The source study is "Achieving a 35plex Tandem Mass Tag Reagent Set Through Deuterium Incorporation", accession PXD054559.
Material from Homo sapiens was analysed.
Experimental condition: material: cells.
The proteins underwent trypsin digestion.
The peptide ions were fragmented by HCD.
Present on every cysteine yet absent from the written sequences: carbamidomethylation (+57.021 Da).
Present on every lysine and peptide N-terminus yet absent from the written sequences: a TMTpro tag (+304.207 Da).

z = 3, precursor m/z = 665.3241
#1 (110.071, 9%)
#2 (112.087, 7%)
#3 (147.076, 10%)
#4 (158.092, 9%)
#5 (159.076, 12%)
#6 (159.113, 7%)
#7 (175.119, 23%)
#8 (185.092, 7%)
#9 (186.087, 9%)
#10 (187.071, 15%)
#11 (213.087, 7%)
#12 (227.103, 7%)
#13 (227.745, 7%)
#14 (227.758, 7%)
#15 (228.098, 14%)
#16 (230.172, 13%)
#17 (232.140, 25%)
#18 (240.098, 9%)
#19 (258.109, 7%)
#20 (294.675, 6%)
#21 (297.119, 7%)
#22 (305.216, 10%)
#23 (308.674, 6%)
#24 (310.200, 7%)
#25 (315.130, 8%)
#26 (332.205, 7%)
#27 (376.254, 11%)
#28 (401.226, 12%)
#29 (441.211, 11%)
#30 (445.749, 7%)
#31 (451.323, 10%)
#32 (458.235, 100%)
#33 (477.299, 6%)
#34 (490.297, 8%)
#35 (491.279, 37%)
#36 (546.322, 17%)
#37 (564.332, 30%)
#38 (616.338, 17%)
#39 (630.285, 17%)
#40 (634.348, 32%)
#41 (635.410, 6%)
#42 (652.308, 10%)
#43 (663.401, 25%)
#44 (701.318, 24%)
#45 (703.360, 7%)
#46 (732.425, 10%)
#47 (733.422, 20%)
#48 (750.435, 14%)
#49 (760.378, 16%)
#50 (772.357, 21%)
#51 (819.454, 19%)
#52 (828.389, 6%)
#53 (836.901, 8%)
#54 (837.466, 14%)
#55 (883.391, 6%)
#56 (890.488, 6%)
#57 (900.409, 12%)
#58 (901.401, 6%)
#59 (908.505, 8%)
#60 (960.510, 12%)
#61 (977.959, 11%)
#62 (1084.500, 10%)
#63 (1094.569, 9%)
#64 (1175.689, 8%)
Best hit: ATSVSSAGEQAAGDPEGR, probability 90%
PTMs: only the fixed ones
Theoretical neutral mass: 1992.9673 Da
Backbone bonds with an ion: 14 of 17
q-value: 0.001
Source protein: Pantothenate kinase 2, mitochondrial (PANK2, Q9BZ23)
Location: 141-158
Taxon: Homo sapiens
Ions assigned:
#1 (110.071, 9%) = ?
#2 (112.087, 7%) = immonium R-NH3
#3 (147.076, 10%) = ?
#4 (158.092, 9%) = y1-NH3
#5 (159.076, 12%) = int(SA)
#6 (159.113, 7%) = ?
#7 (175.119, 23%) = y1
#8 (185.092, 7%) = int(DP-CO)
#9 (186.087, 9%) = ?
#10 (187.071, 15%) = int(GE)
#11 (213.087, 7%) = int(DP)
#12 (227.103, 7%) = int(PE)
#13 (227.745, 7%) = ?
#14 (227.758, 7%) = ?
#15 (228.098, 14%) = ?
#16 (230.172, 13%) = ?
#17 (232.140, 25%) = y2
#18 (240.098, 9%) = int(EQ-H2O)
#19 (258.109, 7%) = int(EQ)
#20 (294.675, 6%) = ?
#21 (297.119, 7%) = int(GEQ-H2O)
#22 (305.216, 10%) = cleaved tag
#23 (308.674, 6%) = ?
#24 (310.200, 7%) = ?
#25 (315.130, 8%) = int(GEQ)
#26 (332.205, 7%) = ?
#27 (376.254, 11%) = b1
#28 (401.226, 12%) = ?
#29 (441.211, 11%) = y4-NH3
#30 (445.749, 7%) = ?
#31 (451.323, 10%) = ?
#32 (458.235, 100%) = y4
#33 (477.299, 6%) = b2
#34 (490.297, 8%) = ?
#35 (491.279, 37%) = ?
#36 (546.322, 17%) = b3-H2O
#37 (564.332, 30%) = b3
#38 (616.338, 17%) = ?
#39 (630.285, 17%) = y6
#40 (634.348, 32%) = ?
#41 (635.410, 6%) = a4
#42 (652.308, 10%) = ?
#43 (663.401, 25%) = b4
#44 (701.318, 24%) = y7
#45 (703.360, 7%) = ?
#46 (732.425, 10%) = b5-H2O
#47 (733.422, 20%) = ?
#48 (750.435, 14%) = b5
#49 (760.378, 16%) = ?
#50 (772.357, 21%) = y8
#51 (819.454, 19%) = b6-H2O
#52 (828.389, 6%) = ?
#53 (836.901, 8%) = ?
#54 (837.466, 14%) = b6
#55 (883.391, 6%) = y9-NH3
#56 (890.488, 6%) = b7-H2O
#57 (900.409, 12%) = y9
#58 (901.401, 6%) = ?
#59 (908.505, 8%) = b7
#60 (960.510, 12%) = ?
#61 (977.959, 11%) = ?
#62 (1084.500, 10%) = ?
#63 (1094.569, 9%) = b9
#64 (1175.689, 8%) = ?